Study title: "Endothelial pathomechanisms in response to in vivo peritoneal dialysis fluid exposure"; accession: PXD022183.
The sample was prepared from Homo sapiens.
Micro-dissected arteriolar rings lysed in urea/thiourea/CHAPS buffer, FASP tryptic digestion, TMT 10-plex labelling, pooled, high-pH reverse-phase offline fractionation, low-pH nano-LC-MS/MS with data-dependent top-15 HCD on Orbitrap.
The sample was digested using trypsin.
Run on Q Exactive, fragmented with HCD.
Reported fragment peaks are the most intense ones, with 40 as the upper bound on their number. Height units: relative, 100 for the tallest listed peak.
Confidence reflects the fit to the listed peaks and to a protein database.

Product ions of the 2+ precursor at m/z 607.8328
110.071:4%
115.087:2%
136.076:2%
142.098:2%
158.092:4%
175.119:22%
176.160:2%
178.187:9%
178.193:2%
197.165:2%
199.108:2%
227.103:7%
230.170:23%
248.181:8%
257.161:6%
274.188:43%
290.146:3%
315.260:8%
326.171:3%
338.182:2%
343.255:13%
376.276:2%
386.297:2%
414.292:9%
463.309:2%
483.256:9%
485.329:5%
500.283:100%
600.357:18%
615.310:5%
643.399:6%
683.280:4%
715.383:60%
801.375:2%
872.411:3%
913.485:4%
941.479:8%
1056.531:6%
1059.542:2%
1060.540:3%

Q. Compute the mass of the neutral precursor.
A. Result 1213.651 Da; calc: (m/z − 1.00728) × 2.

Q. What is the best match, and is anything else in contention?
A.
1. (+229.16)-LAADDPEVR [firm]

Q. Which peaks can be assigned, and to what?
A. 158.092 [y1-NH3]; 175.119 [y1]; 199.108 [int. PE-CO]; 227.103 [int. PE]; 230.170 [intact tag]; 257.161 [y2-NH3]; 274.188 [y2]; 315.260 [a1]; 326.171 [int. PEV]; 343.255 [b1]; 386.297 [a2]; 414.292 [b2]; 483.256 [y4-NH3]; 485.329 [b3]; 500.283 [y4]; 600.357 [b4]; 615.310 [y5]; 715.383 [b5]; 801.375 [y7]; 872.411 [y8]; 913.485 [a7]; 941.479 [b7]

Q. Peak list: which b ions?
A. b1, b2, b3, b4, b5 and b7.

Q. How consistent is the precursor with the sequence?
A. Against the calculated m/z of 607.8326, the error is +0.4 ppm.